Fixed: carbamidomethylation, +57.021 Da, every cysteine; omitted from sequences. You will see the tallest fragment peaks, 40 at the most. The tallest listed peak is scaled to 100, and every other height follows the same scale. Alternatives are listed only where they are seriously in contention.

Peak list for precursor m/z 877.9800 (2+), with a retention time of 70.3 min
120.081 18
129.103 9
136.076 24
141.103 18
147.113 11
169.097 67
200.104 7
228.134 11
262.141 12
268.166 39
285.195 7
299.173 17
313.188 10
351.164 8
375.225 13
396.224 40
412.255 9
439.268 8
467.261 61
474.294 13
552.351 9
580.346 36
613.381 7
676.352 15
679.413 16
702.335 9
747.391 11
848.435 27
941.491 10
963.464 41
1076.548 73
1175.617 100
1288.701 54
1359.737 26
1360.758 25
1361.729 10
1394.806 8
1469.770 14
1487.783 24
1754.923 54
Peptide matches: {"PAVQAIVLDTASDVLDK": "firm"}
Formula: C77H131N19O27
Theoretical neutral mass: 1753.9462 Da
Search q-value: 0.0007
Protein match: Talin-1 (TLN1, Q9Y490)
Neutral mass: 1753.945 Da
Peptide ends: one end was not made by the enzyme
Peak labels: 129.103 (y1-H2O) | 141.103 (a2) | 147.113 (y1) | 169.097 (b2) | 200.104 (int QA) | 228.134 (int VQ) | 262.141 (y2) | 268.166 (b3) | 299.173 (int AVQ) | 313.188 (int QAI) | 375.225 (y3) | 396.224 (b4) | 412.255 (int VQAI) | 439.268 (a5) | 467.261 (b5) | 474.294 (y4) | 552.351 (a6) | 580.346 (b6) | 676.352 (y6) | 679.413 (b7) | 747.391 (y7) | 848.435 (y8) | 963.464 (y9) | 1076.548 (y10) | 1175.617 (y11) | 1288.701 (y12) | 1359.737 (y13)

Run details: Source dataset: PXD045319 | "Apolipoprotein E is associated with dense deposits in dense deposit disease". The biological source of the sample is Homo sapiens. Sample details: material: laser-microdissected glomeruli (FFPE kidney biopsy). Digested with trypsin.